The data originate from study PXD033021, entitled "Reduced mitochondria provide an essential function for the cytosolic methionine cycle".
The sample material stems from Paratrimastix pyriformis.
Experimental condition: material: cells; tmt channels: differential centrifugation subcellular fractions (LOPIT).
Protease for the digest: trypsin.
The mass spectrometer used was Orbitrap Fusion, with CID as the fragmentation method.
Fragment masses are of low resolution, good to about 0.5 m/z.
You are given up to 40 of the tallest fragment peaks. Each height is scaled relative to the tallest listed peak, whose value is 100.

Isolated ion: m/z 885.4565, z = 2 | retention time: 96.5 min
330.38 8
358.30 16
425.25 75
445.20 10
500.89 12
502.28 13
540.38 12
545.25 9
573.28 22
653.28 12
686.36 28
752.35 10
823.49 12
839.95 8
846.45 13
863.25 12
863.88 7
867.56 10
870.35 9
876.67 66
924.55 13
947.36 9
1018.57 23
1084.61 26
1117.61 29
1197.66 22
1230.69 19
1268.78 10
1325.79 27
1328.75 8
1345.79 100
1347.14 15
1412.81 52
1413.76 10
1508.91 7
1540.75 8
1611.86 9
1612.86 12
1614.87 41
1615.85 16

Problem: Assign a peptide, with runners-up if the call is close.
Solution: {"[TMT6plex]-QSGALC[Carbamidomethyl]TAVLDYSR": 0.99}

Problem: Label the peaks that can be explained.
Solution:
a1: 330.38
b1: 358.30
y3: 425.25
b2: 445.20
b3: 502.28
y4: 540.38
b4: 573.28
y5: 653.28
b5: 686.36
y6: 752.35
y7: 823.49
b6: 846.45
p-H2O++: 876.67
y8: 924.55
b8: 1018.57
y9: 1084.61
b9: 1117.61
y10: 1197.66
b10: 1230.69
y11: 1268.78
y12: 1325.79
b11-NH3: 1328.75
b11: 1345.79
y13: 1412.81
y13 isotope: 1413.76
b12: 1508.91

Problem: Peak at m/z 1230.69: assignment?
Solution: Assignment for m/z 1230.69: b10, i.e. the first 10 residues (QSGALCTAVL), charge 1+.

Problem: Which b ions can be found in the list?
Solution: b1, b2, b3, b4, b5, b6, b8, b9, b10, b11 and b12.

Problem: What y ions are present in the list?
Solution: y3, y4, y5, y6, y7, y8, y9, y10, y11, y12 and y13.

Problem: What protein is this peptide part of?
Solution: Acetyl-CoA synthetase (PAPYR_1269, A0ABQ8UX06), residues 293 to 306.